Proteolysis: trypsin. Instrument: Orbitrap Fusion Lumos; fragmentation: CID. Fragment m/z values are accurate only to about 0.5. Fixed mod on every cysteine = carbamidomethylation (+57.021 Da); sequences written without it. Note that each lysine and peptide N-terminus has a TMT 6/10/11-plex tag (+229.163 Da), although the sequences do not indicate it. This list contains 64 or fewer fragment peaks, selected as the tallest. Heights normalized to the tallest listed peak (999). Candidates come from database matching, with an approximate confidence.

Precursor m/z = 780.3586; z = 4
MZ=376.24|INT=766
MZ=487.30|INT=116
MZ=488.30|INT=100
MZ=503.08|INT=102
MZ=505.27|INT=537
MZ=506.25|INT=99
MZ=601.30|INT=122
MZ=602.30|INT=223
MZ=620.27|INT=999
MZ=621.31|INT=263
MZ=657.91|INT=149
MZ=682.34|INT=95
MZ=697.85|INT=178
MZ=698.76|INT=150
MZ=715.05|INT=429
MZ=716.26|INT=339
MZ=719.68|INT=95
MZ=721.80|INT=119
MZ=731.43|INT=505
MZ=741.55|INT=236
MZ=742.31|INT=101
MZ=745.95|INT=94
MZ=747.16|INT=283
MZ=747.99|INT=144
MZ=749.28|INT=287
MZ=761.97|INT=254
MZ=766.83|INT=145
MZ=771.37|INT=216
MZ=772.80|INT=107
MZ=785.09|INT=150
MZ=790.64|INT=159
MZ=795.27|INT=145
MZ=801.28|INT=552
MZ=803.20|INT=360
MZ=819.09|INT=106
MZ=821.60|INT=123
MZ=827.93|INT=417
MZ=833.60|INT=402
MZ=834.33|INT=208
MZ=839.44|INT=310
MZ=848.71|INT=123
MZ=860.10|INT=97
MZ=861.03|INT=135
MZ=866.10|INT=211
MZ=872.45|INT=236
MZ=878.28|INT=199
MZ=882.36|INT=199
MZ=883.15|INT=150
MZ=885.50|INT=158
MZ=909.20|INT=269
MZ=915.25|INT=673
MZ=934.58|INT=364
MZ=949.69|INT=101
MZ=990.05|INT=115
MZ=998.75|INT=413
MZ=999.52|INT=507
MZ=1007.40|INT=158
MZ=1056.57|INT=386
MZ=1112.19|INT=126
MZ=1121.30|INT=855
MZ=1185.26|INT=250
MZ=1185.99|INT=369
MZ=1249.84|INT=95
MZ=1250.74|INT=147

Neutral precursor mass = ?
The neutral mass is 3117.405 Da, from (m/z − 1.00728) × 4.

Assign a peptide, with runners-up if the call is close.
NGSLDS[Phospho]PGKQDTEEDEEEDEK - 85%; alternatively NGSLDSPGKQDT[Phospho]EEDEEEDEK - 10%
The fragments leave the site open.

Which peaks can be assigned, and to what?
* 376.24 = y1
* 505.27 = y2
* 506.25 = y2 iso1
* 601.30 = b4
* 602.30 = y3-H2O
* 620.27 = y3
* 621.31 = y3 iso1
* 697.85 = b9(2+)
* 741.55 = y10(2+)
* 749.28 = y4
* 761.97 = b10(2+)
* 861.03 = b12-H2O(2+)
* 878.28 = y5
* 882.36 = b7-H3PO4
* 885.50 = b13-H3PO4(2+)
* 934.58 = b13(2+)
* 990.05 = b14-H2O(2+)
* 998.75 = b14(2+)
* 1007.40 = y6
* 1056.57 = b15(2+)
* 1121.30 = b16(2+)
* 1185.99 = b17(2+)

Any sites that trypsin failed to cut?
Missed after K9; count 1.

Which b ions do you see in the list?
b4, b9, b10, b13, b14, b15, b16 and b17.

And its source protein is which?
Nuclear migration protein nudC (NUDC, Q9Y266), residues 134 to 154.

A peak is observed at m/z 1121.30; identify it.
The peak at m/z 1121.30 is b16(2+): the first 16 residues (NGSLDSPGKQDTEEDE), charge 2+.